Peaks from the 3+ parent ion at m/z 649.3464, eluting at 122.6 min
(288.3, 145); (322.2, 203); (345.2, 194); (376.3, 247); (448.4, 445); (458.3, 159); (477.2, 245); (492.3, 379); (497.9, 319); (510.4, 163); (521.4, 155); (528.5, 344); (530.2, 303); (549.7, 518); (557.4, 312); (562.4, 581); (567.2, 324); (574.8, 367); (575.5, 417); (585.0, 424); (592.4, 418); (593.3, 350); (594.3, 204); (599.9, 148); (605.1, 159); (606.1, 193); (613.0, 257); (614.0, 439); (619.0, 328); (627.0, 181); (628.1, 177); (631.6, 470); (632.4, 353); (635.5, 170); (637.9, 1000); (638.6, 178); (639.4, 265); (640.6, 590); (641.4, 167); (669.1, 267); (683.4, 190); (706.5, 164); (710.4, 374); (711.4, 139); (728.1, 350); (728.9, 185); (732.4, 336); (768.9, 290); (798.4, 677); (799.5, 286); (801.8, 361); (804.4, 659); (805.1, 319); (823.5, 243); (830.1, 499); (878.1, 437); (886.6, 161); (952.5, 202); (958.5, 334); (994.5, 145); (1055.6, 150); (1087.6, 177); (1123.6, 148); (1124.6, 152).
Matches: {"[+229.1629]-DLPQDPVELAM[+15.9949]FGLR": "99%"}
Elemental formula: C84[13C]4H141N20[15N]O26S
Mass error: -0.4 ppm
Matched intensity: 35%
Cleavages seen: 10 of 14
Protein's organism: Homo sapiens
Neutral mass: 1945.017 Da
Identified fragments: 288.3 = y2, 345.2 = y3 or b1, 458.3 = b2, 477.2 = y8++, 492.3 = y4, 497.9 = b7++, 562.4 = b8++, 574.8 = y10++, 619.0 = b9++, 639.4 = y5, 683.4 = b4, 710.4 = y6, 711.4 = y6 M+1, 728.1 = b11++, 798.4 = b5, 799.5 = b5 M+1, 801.8 = y14++ or b12++, 823.5 = y7, 830.1 = b13++, 886.6 = b14++, 952.5 = y8, 994.5 = b7, 1123.6 = b8

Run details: Material from Homo sapiens was analysed. Enzymatic digestion was performed using trypsin. Setup: Orbitrap Fusion Lumos, CID. Low-resolution MS/MS; allow 0.5 m/z on fragment masses.